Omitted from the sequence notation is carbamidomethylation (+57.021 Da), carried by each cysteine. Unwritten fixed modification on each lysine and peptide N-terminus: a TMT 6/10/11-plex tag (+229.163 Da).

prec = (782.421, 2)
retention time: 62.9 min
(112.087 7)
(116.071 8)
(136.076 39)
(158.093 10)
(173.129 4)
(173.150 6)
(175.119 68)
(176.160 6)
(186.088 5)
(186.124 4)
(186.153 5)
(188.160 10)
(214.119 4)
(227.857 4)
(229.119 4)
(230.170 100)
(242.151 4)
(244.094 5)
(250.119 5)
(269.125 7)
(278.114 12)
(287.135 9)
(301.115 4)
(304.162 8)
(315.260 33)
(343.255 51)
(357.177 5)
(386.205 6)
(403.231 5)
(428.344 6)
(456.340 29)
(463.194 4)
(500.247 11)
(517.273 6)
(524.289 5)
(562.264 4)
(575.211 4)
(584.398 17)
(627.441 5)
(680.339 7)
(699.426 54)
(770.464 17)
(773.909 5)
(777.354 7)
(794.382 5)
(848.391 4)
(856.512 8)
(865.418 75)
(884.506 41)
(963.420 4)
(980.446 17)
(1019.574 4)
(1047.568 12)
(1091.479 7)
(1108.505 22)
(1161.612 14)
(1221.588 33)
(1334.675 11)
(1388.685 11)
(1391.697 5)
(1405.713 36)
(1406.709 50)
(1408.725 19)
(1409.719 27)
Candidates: {"LLQDANYNVER": "99%"}
PTMs: only the fixed ones
Elemental formula: C65[13C]4H111N18[15N]O22
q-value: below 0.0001
Protein: Caseinolytic protease chaperone subunit, isoform C (ClpX, A0A0B4LID7)
Protein positions: 380-390
Measured neutral mass: 1562.827 Da
Peak identities: immonium R-NH3 = 112.09, immonium Y = 136.08, y1-NH3 = 158.09, y1 = 175.12, internal-AN = 186.09, internal-NV-CO = 186.12, internal-NV = 214.12, internal-VE = 229.12, whole tag = 230.17, internal-LQ = 242.15, internal-QD = 244.09, internal-NY-CO = 250.12, internal-NY = 278.11, y2-NH3 = 287.14, internal-DAN = 301.12, y2 = 304.16, a1 = 315.26, b1 = 343.26, internal-LQD = 357.18, y3-NH3 = 386.21, y3 = 403.23, a2 = 428.34, b2 = 456.34, internal-ANYN = 463.19, y4-NH3 = 500.25, y4 = 517.27, b3 = 584.40, y5 = 680.34, b4 = 699.43, b5 = 770.46, precursor-NH3(2+) = 773.91, y6-NH3 = 777.35, y6 = 794.38, y7-NH3 = 848.39, a6 = 856.51, y7 = 865.42, b6 = 884.51, y8-NH3 = 963.42, y8 = 980.45, a7 = 1019.57, b7 = 1047.57, y9-NH3 = 1091.48, y9 = 1108.51, b8 = 1161.61, y10 = 1221.59

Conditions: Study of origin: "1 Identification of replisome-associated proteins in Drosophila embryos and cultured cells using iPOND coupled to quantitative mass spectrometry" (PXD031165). Species: Drosophila melanogaster. Recorded for this sample: extract: iPOND streptavidin pull-down of EdU-labelled nascent chromatin; multiplexed conditions: EdU pulse and thymidine chase replicates. Proteins were digested with trypsin. How were the ions fragmented? By HCD.